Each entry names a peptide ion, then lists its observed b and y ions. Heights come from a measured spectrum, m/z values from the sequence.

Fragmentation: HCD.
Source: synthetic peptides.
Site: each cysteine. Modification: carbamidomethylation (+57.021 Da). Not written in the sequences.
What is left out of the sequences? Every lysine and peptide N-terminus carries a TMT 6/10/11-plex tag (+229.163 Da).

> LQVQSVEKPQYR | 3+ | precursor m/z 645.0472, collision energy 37
175.119 = 65 <y1>,
282.150 = 2 <y4^2>,
338.182 = 12 <y2>,
343.254 = 52 <b1>,
460.779 = 72 <y5^2>,
466.241 = 3 <y3>,
471.313 = 87 <b2>,
525.301 = 13 <y6^2>,
563.294 = 77 <y4>,
570.381 = 52 <b3>,
574.835 = 10 <y7^2>,
618.351 = 20 <y8^2>,
682.380 = 29 <y9^2>,
685.924 = 100 <b8^2>,
698.440 = 33 <b4>,
731.914 = 28 <y10^2>,
734.450 = 2 <b9^2>,
785.472 = 32 <b5>,
795.944 = 60 <y11^2>,
798.480 = 29 <b10^2>,
880.011 = 42 <b11^2>,
884.540 = 14 <b6>,
920.552 = 20 <y5>,
1013.583 = 30 <b7>,
1049.594 = 22 <y6>,
1148.662 = 11 <y7>,
1235.695 = 29 <y8>,
1363.753 = 19 <y9>,
1462.822 = 11 <y10>

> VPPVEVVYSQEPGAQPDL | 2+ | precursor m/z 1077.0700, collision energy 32
247.129 = 19 <y2>,
329.239 = 39 <b1>,
344.182 = 100 <y3>,
472.240 = 6 <y4>,
622.413 = 5 <b4>,
697.352 = 63 <y7>,
751.455 = 26 <b5>,
850.524 = 35 <b6>,
949.592 = 50 <b7>,
1112.655 = 28 <b8>,
1199.687 = 14 <b9>,
1327.746 = 16 <b10>,
1456.788 = 64 <b11>,
1610.863 = 2 <b13>,
1681.900 = 5 <b14>,
1809.958 = 7 <b15>

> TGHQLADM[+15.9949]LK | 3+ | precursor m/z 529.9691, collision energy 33
263.153 = 5 <b3^2>,
318.701 = 2 <y3^2>,
327.182 = 100 <b4^2>,
331.218 = 1 <b1>,
376.215 = 2 <y4^2>,
376.276 = 29 <y1>,
383.724 = 38 <b5^2>,
388.239 = 3 <b2>,
411.733 = 1 <y5^2>,
419.243 = 18 <b6^2>,
476.756 = 34 <b7^2>,
489.360 = 21 <y2>,
525.298 = 34 <b3>,
532.305 = 1 <y7^2>,
550.274 = 12 <b8^2>,
606.816 = 1 <b9^2>,
636.395 = 8 <y3>,
653.357 = 8 <b4>,
751.422 = 15 <y4>,
766.441 = 3 <b5>,
822.459 = 14 <y5>,
837.478 = 2 <b6>,
935.543 = 3 <y6>,
952.505 = 2 <b7>

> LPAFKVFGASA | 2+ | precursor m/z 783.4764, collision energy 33
177.087 = 2 <y2>,
343.254 = 100 <b1>,
452.214 = 3 <y5>,
508.339 = 9 <b5^2>,
511.344 = 3 <b3>,
557.873 = 14 <b6^2>,
612.353 = 10 <y10^2>,
631.407 = 18 <b7^2>,
658.413 = 4 <b4>,
659.918 = 14 <b8^2>,
695.437 = 24 <b9^2>,
738.953 = 16 <b10^2>,
908.540 = 4 <y7>,
1055.609 = 4 <y8>,
1126.646 = 2 <y9>,
1223.699 = 66 <y10>